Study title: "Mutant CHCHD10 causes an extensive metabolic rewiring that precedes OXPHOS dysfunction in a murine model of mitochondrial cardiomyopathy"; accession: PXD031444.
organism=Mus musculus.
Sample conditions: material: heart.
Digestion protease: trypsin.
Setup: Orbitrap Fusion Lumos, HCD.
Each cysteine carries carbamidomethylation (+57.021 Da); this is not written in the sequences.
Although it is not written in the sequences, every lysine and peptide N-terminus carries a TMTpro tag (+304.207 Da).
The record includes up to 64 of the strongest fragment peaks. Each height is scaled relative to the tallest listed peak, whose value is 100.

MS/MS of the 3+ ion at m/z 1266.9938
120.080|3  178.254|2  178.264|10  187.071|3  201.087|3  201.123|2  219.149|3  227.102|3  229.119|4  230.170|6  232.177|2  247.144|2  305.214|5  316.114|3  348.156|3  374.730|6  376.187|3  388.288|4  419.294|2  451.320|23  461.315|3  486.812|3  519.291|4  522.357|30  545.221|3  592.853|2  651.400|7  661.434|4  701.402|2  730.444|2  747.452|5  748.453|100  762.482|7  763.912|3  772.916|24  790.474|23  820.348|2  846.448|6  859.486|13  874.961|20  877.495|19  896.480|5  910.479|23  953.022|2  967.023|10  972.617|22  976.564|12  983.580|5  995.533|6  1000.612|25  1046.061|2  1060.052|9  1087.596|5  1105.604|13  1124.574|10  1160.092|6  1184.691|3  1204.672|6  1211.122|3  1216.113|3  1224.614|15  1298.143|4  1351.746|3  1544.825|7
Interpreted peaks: 451.320: y1 | 522.357: y2 | 651.400: y3 | 748.453: y4 | 374.730: y4++ | 877.495: y5 | 976.564: y6 | 1105.604: y7 | 1204.672: y8 | 1351.746: y9 | 461.315: b1 | 661.434: b3 | 790.474: b4 | 1000.612: b6 | 1184.691: b8 | 592.853: b8++ | 1544.825: b12 | 772.916: b12++ | 846.448: b13++ | 874.961: b14++ | 910.479: b15++ | 967.023: b16++ | 995.533: b17++ | 1060.052: b18++ | 1124.574: b19++ | 1160.092: b20++ | 1224.614: b21++ | 1298.143: b22++ | 730.444: y4-H2O | 859.486: y5-H2O | 1087.596: y7-H2O | 983.580: b6-NH3 | 763.912: b12-H2O++ | 1216.113: b21-NH3++ | 762.482: a4 | 972.617: a6 | 187.071: internal GE | 201.087: internal EA | 201.123: internal SL | 219.149: internal FV-CO | 227.102: internal EP | 229.119: internal VE | 247.144: internal FV | 316.114: internal GEE | 348.156: internal AEF | 376.187: internal EFV | 545.221: internal PSSGTD | 120.080: immonium F | 305.214: whole tag
Rank 1: RSLEPLPSSGTDFGALGEEAEFVEVEPEAK
Estimated confidence: high
Protein match: Sorting and assembly machinery component 50 homolog (Samm50, Q8BGH2)
Protein positions: 7-36
Protein's organism: Mus musculus
Precursor neutral mass: 3797.960 Da
Termini: one end was not made by the enzyme